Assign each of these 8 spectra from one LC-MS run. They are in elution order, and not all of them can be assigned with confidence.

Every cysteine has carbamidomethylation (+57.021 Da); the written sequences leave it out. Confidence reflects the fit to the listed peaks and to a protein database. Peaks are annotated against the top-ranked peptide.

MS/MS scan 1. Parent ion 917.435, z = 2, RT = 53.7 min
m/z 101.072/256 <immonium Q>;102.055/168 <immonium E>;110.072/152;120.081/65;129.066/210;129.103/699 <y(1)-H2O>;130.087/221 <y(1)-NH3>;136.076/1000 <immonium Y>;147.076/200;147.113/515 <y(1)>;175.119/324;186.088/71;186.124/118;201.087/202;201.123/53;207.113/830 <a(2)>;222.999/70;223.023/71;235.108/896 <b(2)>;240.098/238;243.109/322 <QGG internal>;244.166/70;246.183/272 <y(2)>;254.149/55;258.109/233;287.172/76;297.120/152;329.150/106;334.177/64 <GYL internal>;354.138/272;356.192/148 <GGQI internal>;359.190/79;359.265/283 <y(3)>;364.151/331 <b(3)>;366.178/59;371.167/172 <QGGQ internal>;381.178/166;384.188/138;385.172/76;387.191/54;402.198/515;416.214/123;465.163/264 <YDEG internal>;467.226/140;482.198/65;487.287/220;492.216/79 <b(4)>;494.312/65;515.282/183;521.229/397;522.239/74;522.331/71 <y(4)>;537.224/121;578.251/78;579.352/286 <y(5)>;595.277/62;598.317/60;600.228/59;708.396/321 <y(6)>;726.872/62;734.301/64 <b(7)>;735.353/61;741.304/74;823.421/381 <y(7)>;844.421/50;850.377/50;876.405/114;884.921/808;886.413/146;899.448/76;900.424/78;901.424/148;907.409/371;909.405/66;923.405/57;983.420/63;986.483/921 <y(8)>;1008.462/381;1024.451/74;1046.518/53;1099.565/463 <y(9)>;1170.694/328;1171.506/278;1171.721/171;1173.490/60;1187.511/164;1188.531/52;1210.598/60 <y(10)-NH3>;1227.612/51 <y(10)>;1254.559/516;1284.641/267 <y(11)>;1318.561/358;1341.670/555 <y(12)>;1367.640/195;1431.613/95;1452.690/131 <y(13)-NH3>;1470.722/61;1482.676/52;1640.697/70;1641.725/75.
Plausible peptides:
* YAEQGGQIYDEGYLVK as its M+1 isotope - moderate, 75%
* YAEQ(+0.98)GGQIYDEGYLVK - very low, 10%
Deamidation and a 13C precursor both add about 1 Da.
Another precursor seems to contribute: KGTDIM(+15.99)YTGTLDCWR/2 at m/z 916.92, with y(1) 175.12, b(2) 186.12, b(3) 287.17, b(4) 402.20, b(5) 515.28, y(3) 521.23, y(7) 907.41, y(8) 1008.46, y(10) 1318.56

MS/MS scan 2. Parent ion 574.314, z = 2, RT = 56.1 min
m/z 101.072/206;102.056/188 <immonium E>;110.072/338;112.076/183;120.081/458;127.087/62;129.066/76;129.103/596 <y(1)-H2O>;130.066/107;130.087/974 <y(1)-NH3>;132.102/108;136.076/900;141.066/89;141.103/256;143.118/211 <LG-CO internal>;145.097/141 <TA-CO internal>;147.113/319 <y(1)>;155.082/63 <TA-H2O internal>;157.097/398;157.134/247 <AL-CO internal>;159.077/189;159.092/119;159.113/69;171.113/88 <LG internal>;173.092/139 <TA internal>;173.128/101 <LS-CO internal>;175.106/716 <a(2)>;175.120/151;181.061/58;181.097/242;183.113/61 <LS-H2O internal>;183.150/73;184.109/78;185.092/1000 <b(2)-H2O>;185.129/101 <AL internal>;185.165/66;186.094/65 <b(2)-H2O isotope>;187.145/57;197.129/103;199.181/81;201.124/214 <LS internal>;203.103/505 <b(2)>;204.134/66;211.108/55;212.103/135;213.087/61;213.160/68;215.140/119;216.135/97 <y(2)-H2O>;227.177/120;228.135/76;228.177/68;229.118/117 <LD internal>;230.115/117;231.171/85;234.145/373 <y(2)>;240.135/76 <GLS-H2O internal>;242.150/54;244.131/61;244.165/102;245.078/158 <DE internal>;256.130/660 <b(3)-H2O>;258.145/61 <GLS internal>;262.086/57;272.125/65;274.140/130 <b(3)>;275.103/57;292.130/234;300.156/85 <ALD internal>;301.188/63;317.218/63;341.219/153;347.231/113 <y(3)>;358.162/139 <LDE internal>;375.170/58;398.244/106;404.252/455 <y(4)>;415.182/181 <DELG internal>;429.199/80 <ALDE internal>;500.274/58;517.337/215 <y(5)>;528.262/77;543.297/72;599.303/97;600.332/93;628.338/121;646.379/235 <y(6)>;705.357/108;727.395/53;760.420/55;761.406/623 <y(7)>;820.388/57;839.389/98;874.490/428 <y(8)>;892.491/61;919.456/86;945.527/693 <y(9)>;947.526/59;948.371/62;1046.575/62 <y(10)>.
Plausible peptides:
* TTALDELGLSK - very high, 99%

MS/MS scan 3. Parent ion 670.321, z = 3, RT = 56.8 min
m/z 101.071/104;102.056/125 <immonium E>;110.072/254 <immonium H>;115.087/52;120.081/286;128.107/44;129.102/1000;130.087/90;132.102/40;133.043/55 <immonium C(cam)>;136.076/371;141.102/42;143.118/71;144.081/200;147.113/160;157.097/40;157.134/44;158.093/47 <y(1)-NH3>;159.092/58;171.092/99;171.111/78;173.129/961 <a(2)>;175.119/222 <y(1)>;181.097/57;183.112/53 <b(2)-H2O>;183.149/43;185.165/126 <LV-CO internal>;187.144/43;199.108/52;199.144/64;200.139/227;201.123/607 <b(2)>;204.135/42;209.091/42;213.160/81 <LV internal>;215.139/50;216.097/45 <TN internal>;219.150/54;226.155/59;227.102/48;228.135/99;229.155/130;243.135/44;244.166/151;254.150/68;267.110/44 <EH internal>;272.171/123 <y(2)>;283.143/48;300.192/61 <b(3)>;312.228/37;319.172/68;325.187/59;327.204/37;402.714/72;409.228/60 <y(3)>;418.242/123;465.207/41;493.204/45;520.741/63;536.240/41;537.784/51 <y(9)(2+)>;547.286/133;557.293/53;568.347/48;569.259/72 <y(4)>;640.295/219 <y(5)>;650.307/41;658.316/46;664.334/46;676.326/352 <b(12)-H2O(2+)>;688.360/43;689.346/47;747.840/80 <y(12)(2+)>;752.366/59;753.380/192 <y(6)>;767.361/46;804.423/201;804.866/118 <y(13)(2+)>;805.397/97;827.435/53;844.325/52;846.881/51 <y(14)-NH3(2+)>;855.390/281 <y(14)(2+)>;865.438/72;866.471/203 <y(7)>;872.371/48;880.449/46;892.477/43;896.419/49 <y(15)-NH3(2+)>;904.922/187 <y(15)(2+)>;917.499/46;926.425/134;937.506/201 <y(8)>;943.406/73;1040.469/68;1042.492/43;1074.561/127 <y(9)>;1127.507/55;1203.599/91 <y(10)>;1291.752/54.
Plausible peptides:
* SLVTNCMEHALIACHPR - very high, 99%

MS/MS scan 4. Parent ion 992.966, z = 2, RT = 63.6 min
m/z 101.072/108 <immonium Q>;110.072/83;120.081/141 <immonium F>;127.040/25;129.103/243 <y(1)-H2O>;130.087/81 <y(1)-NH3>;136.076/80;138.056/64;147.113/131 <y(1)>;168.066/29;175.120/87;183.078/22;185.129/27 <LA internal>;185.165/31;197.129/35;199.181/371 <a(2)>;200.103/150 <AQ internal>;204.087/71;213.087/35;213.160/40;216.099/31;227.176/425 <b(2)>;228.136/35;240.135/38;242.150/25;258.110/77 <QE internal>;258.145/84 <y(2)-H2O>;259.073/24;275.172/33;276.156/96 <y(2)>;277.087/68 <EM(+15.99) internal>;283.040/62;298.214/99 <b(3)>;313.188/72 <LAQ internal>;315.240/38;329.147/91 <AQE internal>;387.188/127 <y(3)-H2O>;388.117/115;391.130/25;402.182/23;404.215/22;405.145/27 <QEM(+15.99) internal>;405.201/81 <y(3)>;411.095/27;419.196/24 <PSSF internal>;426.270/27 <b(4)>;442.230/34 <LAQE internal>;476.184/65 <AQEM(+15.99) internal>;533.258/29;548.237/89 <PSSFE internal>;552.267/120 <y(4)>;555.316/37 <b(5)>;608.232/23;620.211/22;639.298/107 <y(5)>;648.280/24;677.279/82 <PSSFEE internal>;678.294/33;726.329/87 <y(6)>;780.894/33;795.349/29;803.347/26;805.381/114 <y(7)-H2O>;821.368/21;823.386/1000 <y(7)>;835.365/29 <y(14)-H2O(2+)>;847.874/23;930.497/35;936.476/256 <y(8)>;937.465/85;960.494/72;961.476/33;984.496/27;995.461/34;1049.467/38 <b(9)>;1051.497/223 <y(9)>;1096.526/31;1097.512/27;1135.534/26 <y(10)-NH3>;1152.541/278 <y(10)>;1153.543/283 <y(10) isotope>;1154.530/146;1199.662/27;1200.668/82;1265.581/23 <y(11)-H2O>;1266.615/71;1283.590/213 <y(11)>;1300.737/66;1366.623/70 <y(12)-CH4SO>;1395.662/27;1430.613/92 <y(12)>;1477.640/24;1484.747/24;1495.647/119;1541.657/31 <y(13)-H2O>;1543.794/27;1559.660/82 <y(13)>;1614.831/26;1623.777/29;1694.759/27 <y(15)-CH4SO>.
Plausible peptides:
* ILAQEM(+15.99)MTDLPSSFEEK - very high, 99%

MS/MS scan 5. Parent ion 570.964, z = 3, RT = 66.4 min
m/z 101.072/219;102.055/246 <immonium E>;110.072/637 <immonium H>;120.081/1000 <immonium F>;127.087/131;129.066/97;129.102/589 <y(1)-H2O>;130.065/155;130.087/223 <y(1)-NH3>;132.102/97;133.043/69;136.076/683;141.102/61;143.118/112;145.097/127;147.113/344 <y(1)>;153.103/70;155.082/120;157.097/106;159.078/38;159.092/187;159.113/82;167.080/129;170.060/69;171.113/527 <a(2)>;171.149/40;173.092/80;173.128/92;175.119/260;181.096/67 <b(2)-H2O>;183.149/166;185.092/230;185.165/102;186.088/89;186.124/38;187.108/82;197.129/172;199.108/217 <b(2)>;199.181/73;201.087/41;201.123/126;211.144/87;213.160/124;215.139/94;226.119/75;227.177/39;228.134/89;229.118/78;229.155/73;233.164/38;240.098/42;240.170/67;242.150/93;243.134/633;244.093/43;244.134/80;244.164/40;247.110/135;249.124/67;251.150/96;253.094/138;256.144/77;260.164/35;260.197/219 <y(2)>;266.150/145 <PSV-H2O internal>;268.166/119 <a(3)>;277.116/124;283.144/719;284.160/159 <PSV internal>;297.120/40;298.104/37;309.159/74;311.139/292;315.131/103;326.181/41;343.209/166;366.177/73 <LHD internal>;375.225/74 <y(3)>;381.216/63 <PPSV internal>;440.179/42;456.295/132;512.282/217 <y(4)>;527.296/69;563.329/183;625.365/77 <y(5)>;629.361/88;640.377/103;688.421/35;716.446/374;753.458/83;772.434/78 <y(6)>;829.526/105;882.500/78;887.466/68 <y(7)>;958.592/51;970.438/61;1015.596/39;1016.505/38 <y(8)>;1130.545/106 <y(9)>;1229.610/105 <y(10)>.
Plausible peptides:
* TPPSVVNEDFLHDLK - very high, 99%

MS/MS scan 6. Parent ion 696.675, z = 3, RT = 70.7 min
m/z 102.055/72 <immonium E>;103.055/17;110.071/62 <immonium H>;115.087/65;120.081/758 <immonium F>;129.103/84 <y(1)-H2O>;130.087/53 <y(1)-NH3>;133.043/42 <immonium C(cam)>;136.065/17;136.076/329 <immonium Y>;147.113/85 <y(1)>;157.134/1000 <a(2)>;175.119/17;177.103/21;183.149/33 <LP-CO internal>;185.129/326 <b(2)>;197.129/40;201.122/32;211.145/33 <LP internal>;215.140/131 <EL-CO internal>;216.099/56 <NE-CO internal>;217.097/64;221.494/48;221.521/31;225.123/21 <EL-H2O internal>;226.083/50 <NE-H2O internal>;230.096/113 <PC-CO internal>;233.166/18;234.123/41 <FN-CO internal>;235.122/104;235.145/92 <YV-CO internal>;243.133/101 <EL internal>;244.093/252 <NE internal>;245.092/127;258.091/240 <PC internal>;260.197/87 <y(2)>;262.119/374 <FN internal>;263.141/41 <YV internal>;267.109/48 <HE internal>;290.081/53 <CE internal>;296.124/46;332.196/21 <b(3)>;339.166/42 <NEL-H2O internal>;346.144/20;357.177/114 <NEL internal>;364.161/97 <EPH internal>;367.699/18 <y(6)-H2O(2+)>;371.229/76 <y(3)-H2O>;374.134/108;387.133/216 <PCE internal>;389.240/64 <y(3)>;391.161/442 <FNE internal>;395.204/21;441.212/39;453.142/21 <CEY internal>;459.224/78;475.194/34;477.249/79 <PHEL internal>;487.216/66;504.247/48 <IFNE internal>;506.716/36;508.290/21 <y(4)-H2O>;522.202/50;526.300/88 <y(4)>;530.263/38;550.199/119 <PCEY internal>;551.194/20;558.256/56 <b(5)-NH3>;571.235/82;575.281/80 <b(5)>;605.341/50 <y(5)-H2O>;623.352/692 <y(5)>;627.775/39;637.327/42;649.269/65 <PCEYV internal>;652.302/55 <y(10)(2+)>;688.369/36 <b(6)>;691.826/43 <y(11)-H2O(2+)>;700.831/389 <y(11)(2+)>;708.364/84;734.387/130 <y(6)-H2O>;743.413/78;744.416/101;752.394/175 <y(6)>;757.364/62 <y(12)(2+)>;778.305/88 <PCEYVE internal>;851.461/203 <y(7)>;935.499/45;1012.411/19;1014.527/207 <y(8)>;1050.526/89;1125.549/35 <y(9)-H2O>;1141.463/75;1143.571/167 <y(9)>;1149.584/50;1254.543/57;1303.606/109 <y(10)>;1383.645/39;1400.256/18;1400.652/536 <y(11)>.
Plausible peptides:
* AIFNELPCEYVEPHELK - very high, 99%

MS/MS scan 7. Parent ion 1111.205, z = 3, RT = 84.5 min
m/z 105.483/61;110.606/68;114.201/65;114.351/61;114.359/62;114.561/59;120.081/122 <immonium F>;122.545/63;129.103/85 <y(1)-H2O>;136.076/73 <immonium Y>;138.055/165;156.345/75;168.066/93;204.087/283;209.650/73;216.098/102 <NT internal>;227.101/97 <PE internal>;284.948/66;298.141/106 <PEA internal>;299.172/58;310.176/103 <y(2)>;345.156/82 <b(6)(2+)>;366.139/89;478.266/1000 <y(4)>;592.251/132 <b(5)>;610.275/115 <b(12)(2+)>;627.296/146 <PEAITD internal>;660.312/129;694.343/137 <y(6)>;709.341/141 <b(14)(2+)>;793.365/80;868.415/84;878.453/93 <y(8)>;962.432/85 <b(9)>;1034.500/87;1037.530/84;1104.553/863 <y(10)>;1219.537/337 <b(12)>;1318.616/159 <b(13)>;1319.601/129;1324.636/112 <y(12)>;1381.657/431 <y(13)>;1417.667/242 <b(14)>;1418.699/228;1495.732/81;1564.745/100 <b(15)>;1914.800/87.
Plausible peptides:
* YSFGHPSSVAGEVVFNTGLGGYPEAITDPAYK as its M+1 isotope - high, 90%

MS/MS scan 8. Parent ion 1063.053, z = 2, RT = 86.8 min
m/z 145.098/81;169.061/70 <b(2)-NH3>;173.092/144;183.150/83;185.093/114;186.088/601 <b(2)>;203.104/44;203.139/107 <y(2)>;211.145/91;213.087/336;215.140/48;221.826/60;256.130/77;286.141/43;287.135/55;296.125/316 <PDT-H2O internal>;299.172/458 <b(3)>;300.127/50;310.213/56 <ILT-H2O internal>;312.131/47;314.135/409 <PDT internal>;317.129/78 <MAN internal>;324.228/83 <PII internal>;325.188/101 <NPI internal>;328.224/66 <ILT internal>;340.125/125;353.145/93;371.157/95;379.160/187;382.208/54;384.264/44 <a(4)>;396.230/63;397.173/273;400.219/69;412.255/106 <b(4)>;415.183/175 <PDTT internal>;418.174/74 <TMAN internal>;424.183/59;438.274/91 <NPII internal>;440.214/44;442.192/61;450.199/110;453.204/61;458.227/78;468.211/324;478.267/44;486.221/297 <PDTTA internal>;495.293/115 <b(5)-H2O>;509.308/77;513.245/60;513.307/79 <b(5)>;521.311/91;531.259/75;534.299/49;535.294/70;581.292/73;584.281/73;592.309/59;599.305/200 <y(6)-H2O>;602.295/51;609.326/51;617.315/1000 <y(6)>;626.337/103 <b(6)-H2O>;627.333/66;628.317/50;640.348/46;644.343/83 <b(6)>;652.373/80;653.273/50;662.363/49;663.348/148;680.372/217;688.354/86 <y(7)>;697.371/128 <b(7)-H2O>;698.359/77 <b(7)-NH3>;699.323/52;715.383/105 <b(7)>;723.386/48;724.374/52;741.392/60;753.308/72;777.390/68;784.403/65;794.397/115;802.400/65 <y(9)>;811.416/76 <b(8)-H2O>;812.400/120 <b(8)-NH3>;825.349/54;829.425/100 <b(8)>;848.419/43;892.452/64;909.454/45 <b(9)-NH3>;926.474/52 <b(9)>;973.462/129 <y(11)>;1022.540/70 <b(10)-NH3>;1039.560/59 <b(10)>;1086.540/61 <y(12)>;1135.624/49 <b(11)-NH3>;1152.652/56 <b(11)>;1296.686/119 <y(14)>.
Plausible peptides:
* GQILTMANPIIGNGGAPDTTAL - very high, 99%

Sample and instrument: This one is from Homo sapiens. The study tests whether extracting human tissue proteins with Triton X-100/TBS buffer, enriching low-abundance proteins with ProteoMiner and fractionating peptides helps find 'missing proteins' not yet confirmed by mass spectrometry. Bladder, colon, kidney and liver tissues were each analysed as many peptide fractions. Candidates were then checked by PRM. The technique used to fragment the peptides was HCD.